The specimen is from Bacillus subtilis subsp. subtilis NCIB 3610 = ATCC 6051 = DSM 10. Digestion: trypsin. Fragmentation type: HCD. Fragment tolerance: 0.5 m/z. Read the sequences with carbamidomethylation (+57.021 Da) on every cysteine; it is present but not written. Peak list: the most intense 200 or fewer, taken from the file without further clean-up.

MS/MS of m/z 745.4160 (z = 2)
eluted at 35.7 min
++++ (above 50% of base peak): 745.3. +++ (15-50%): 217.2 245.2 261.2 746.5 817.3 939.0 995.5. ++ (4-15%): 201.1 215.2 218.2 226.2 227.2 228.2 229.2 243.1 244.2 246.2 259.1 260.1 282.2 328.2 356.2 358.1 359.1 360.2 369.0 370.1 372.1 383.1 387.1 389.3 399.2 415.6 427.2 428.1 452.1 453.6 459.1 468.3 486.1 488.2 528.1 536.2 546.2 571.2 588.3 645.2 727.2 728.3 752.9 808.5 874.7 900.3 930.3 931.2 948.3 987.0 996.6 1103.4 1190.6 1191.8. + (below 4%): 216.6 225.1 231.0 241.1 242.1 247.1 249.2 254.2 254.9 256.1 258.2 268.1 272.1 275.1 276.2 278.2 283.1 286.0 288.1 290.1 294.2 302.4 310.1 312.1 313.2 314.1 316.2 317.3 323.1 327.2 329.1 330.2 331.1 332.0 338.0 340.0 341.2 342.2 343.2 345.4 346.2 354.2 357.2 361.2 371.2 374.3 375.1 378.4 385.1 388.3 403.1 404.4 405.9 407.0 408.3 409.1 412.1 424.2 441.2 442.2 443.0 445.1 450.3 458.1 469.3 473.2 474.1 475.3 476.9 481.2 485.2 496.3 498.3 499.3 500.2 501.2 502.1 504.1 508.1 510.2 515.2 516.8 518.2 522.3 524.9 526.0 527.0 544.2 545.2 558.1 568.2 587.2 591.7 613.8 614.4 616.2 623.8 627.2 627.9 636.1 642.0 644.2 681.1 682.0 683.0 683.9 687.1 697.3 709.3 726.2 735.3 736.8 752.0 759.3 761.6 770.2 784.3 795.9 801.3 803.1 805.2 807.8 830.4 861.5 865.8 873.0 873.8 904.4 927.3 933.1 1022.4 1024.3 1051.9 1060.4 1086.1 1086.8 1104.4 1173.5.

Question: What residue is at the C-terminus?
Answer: Asparagine [N].

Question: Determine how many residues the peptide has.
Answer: Residues: 15.

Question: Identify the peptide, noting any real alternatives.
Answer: VTVSGNSVSLSVVKN
Conf.: firm
Competing matches: none

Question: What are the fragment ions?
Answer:
- y2+, 261.2
- b3-H2O+, 282.2
- b2+, 201.1
- y3+, 360.2
- y12+, 1190.6
- y5+, 546.2
- y11+, 1103.4
- b4+, 387.1
- y11+ M+1, 1104.4

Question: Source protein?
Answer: Uncharacterized protein YrpD (yrpD, O05411), residues 221 to 235.